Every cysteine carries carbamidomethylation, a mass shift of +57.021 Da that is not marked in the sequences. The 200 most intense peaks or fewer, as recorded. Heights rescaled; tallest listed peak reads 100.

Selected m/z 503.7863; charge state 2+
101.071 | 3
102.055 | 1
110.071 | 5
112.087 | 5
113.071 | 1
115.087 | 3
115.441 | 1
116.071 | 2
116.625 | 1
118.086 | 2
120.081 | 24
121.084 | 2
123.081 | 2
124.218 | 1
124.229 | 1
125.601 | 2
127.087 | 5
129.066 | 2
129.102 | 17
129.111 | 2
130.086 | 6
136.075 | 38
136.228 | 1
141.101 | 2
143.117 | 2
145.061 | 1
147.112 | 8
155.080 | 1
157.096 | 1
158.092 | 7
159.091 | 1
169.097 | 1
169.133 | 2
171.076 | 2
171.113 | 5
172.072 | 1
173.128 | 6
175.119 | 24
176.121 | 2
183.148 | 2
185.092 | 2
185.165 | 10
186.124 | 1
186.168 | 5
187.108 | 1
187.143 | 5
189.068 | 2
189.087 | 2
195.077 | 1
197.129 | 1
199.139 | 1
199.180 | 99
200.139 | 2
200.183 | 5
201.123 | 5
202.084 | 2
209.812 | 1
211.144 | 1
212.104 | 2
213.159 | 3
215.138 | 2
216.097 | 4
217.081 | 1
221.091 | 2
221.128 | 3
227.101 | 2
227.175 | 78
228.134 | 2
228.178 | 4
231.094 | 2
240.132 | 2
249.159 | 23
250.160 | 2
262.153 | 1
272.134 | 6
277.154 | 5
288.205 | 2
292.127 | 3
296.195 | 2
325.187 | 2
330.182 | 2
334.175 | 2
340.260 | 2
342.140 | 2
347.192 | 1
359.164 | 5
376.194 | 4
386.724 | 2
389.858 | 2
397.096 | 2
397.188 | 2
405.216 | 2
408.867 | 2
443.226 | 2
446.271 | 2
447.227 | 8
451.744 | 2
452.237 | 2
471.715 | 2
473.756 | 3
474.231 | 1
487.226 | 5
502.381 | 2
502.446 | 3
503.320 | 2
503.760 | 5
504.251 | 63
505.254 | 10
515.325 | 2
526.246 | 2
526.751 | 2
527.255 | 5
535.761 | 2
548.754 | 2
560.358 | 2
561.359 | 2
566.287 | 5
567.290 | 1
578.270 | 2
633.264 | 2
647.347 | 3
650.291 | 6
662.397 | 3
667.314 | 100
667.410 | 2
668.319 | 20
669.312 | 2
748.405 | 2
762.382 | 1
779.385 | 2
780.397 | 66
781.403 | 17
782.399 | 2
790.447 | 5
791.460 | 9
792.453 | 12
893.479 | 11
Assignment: LLIYGASNR - 0.80; else LLLYGSANR - 0.20
The evidence is split between these peptides.
Precursor neutral mass: 1005.558 Da
Fragment assignments, taking the likeliest candidate:
y(6) 667.314
a(2) 199.180
b(2) 227.175
y(7) 780.397
immonium Y 136.075
y(1) 175.119
int IY-CO 249.159
y(6) isotope 668.319
y(7) isotope 781.403
y(8) 893.479
y(4) 447.227
y(1)-NH3 158.092
y(6)-NH3 650.291
y(2)-NH3 272.134
a(2) isotope 200.183
immonium R-NH3 112.087
y(3)-NH3 359.164
y(5)-NH3 487.226
int IY 277.154
y(3) 376.194
int GAS 216.097
b(2) isotope 228.178
int GA-CO 101.071
int YGA 292.127
b(3) 340.260
int YG 221.091
int IYG 334.175
int GA 129.066
y(1) isotope 176.121
int IY-CO isotope 250.160
int SN 202.084
y(7)-H2O 762.382

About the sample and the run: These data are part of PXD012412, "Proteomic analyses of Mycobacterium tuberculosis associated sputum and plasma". The study's record names Mycobacterium tuberculosis and Homo sapiens. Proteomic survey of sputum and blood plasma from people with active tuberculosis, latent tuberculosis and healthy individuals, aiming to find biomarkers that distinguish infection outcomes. Sample details: extract: FASP tryptic digest. Proteins were cut into peptides with trypsin. These are HCD spectra acquired on Q Exactive.